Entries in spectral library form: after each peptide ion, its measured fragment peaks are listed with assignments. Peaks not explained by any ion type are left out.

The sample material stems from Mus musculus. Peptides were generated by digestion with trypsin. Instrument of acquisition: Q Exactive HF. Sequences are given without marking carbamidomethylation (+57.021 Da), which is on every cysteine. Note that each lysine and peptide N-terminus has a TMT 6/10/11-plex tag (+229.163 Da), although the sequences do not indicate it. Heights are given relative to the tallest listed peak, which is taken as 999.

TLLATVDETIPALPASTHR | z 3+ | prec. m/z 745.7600
(102.056,109) <E immonium>; (110.072,604) <H immonium>; (158.093,41) <y1-NH3>; (175.119,224) <y1>
(230.171,999) <cleaved tag>; (282.181,61) <internal IPA>; (316.151,40) <internal TVD>; (331.218,87) <b1>
(444.303,191) <b2>; (557.387,290) <b3>; (571.298,50) <y5>; (628.424,329) <b4>
(651.323,71) <y6-NH3>; (668.348,366) <y6>; (711.461,197) <b5-H2O>; (729.473,297) <b5>
(781.431,48) <y7>; (810.531,95) <b6-H2O>; (828.540,86) <b6>; (852.468,60) <y8>
(932.501,56) <y9-NH3>; (943.568,199) <b7>; (949.522,579) <y9>; (1072.618,63) <b8>
(1155.650,96) <b9-H2O>
Reliability: 99%

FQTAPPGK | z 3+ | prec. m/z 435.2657
(101.072,20) <Q immonium>; (120.081,55) <F immonium>; (155.082,18) <internal PG>; (230.171,588) <cleaved tag>
(265.679,412) <y3^2>; (270.145,19) <internal TAP>; (314.205,148) <y4^2>; (349.244,175) <a1>
(376.277,260) <y1>; (377.239,518) <b1>; (433.298,634) <y2>; (477.303,137) <a2>
(505.298,645) <b2>; (530.351,999) <y3>; (578.351,258) <a3>; (588.336,306) <b3-H2O>
(606.346,452) <b3>; (627.404,194) <y4>; (649.389,101) <a4>; (659.372,36) <b4-H2O>
(677.383,116) <b4>
Reliability: 99%

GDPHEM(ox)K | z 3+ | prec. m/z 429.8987
(102.056,19) <E immonium>; (110.072,670) <H immonium>; (230.171,285) <cleaved tag>; (259.198,36) <a1>
(287.192,109) <b1>; (318.669,16) <b4^2>; (363.211,166) <y4-CH4SO^2>; (364.162,29) <internal PHE>
(376.276,165) <y1>; (384.209,14) <b2-H2O>; (395.210,97) <y4^2>; (402.219,999) <b2>
(411.738,18) <y5-CH4SO^2>; (443.737,22) <y5^2>; (459.313,348) <y2-CH4SO>; (499.272,88) <b3>
(523.312,47) <y2>; (588.357,448) <y3-CH4SO>; (608.335,13) <a4>; (636.330,14) <b4>
(652.355,75) <y3>; (725.415,36) <y4-CH4SO>
Reliability: 99%

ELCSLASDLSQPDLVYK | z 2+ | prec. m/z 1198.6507
(101.072,30) <Q immonium>; (136.076,35) <Y immonium>; (185.092,40) <internal PD-CO>; (201.124,70) <internal SL>
(213.088,168) <internal PD>; (216.099,51) <internal SQ>; (229.119,13) <internal DL>; (230.171,999) <cleaved tag>
(256.094,15) <internal ASD-H2O>; (274.104,35) <internal ASD>; (274.121,22) <internal LC>; (298.141,15) <internal SDL-H2O>
(316.150,36) <internal SDL>; (326.171,152) <internal PDL>; (331.219,230) <a1>; (341.146,13) <internal QPD>
(343.144,40) <internal LCS-H2O>; (359.213,622) <b1>; (361.155,45) <internal LCS>; (376.277,621) <y1>
(425.241,36) <internal PDLV>; (444.302,113) <a2>; (472.298,279) <b2>; (539.341,640) <y2>
(604.334,159) <a3>; (632.329,330) <b3>; (638.410,214) <y3>; (691.366,145) <a4>
(701.351,100) <b4-H2O>; (719.362,486) <b4>; (751.494,302) <y4>; (804.451,208) <a5>
(814.437,87) <b5-H2O>; (832.446,330) <b5>; (866.520,34) <y5>; (875.488,24) <a6>
(903.484,257) <b6>; (963.575,374) <y6>; (990.513,79) <b7>; (1074.611,49) <y7-NH3>
(1087.530,46) <b8-H2O>; (1091.631,14) <y7>; (1105.542,476) <b8>; (1178.657,43) <y8>
(1190.635,29) <a9>; (1218.626,91) <b9>; (1287.647,40) <b10-H2O>; (1291.745,32) <y9>
(1305.659,79) <b10>; (1405.721,14) <a11>; (1415.707,45) <b11-H2O>; (1433.715,43) <b11>
(1493.805,27) <y11>; (1645.806,13) <b13>
Reliability: 99%